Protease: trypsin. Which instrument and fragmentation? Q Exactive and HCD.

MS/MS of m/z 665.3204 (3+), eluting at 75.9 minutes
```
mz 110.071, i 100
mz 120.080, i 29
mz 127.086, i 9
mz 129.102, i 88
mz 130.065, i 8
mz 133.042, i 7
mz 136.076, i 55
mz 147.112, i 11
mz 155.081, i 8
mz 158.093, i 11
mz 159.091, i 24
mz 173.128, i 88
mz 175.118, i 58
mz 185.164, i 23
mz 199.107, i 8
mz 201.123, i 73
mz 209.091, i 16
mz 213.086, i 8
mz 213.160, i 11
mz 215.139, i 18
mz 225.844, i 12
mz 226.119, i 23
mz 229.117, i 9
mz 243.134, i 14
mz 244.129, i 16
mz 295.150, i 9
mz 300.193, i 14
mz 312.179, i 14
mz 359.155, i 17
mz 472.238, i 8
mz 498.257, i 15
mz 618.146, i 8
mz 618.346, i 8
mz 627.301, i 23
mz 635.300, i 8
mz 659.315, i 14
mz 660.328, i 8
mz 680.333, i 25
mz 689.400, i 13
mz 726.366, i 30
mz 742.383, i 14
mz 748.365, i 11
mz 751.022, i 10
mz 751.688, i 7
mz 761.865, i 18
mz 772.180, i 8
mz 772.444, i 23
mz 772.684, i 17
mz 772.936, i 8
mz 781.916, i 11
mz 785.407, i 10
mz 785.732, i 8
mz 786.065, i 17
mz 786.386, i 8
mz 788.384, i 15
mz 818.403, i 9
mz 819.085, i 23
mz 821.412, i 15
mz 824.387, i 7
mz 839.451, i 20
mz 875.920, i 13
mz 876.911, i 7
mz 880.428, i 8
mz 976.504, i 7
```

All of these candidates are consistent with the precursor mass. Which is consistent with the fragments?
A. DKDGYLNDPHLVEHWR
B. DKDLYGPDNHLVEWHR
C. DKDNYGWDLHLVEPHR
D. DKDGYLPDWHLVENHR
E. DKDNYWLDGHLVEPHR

B, namely DKDLYGPDNHLVEWHR. The matched b and y ions number 10 for A, 15 for B, 6 for C, 6 for D and 6 for E.

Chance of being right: 99%
Ion assignments: 110.071 Imm-H | 127.086 int(GP-CO) | 136.076 Imm-Y | 155.081 int(GP) | 158.093 y1-NH3 | 159.091 Imm-W | 175.118 y1 | 185.164 int(LV-CO) | 201.123 int(DL-CO) | 213.086 int(PD) | 213.160 int(LV) | 226.119 b2-H2O | 229.117 int(DL) | 244.129 b2 | 295.150 y2-NH3 | 312.179 y2 | 359.155 b3 | 472.238 b4 | 498.257 y3 | 627.301 y4 | 635.300 b5 | 659.315 prec-H2O 3+ | 680.333 y11 2+ | 726.366 y5 | 761.865 y12 2+ | 818.403 y13 2+ | 839.451 y6 | 875.920 y14 2+ | 976.504 y7